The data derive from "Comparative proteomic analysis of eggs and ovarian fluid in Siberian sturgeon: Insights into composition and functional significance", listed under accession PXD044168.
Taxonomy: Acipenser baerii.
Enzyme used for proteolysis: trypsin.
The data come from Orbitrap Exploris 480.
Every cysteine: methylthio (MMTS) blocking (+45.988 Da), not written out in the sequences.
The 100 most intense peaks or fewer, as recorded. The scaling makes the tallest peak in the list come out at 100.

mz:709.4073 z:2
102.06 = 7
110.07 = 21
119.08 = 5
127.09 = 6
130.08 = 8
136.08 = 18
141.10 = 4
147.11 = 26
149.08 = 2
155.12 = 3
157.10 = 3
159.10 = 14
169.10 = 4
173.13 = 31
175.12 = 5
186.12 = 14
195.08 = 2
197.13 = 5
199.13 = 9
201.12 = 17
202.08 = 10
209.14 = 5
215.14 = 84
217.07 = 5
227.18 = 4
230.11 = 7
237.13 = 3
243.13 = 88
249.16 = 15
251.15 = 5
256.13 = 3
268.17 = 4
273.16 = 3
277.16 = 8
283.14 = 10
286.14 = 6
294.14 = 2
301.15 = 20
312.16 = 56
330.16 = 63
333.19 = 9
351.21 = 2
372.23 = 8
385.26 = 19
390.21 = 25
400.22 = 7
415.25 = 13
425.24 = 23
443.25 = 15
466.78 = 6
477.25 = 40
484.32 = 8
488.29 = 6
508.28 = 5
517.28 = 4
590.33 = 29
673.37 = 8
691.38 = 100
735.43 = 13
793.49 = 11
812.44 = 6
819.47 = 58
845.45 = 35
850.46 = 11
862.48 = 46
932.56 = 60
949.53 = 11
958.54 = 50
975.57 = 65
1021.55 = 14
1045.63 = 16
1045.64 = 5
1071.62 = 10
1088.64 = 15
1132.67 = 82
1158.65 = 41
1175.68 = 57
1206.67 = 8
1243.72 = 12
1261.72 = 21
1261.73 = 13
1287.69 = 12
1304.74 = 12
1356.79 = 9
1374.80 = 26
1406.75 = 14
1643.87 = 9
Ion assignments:
* 102.06 = E immonium
* 130.08 = y1-NH3
* 215.14 = a2
* 227.18 = int. IL
* 243.13 = b2
* 273.16 = int. K[Carbamyl]T
* 312.16 = b3-H2O
* 330.16 = b3
* 333.19 = y2
* 390.21 = y3
* 415.25 = a4
* 425.24 = b4-H2O
* 443.25 = b4
* 477.25 = y4
* 488.29 = y8++
* 590.33 = y5
* 673.37 = y6-H2O
* 691.38 = y6
* 845.45 = y7-NH3
* 862.48 = y7
* 958.54 = y8-NH3
* 975.57 = y8
* 1071.62 = y9-NH3
* 1088.64 = y9
* 1158.65 = y10-NH3
* 1175.68 = y10
* 1287.69 = y11-NH3
Possible peptides:
* IESILK[Carbamyl]TLSGWK, 0.90
Mods: carbamylation on K6; Matched intensity: 54%; Bonds covered: 9 of 11; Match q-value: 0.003; Observed mass: 1416.800 Da; Order not shown by the fragments: I1-E2, W11-K12